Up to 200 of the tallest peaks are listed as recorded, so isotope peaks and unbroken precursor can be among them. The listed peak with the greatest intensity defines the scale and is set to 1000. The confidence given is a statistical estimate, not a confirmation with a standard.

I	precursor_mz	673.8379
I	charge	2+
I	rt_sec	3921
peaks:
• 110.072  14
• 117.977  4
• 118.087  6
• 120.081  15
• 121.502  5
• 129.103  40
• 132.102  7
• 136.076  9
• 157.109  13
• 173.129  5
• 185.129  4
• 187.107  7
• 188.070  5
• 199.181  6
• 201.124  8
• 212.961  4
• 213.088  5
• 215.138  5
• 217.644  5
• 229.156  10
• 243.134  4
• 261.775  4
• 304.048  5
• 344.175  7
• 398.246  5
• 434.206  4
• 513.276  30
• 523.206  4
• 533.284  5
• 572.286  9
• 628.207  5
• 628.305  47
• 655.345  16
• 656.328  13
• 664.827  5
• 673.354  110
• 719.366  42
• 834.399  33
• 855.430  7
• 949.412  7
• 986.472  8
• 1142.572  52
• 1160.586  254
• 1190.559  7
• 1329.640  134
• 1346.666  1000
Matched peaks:
719.366,y5
834.399,y6
949.412,y7
1190.559,y9
398.246,b3
513.276,b4
628.305,b5
855.430,b7
986.472,b8
1142.572,b9
344.175,y2-NH3
664.827,prec-H2O++
1346.666,prec
Proposed peptide: RQLDDLNMRW
Match confidence: 0.90
Formula: C57H91N19O17S
Precursor mass error: +3.8 ppm
Cleavages seen: 7 of 9
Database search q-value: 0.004
Taxon: Homo sapiens
Residues whose order the peaks leave open: Q2-L3, L6-N7

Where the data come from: Sampled organism(s): Homo sapiens. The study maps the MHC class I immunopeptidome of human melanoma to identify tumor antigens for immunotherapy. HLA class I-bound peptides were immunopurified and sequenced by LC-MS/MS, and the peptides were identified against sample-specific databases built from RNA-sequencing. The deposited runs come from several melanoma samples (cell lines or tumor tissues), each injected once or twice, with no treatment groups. The sample: extract: MHC class I immunoprecipitated peptides. Digestion enzyme: none used. Note that the instrument was orbitrap.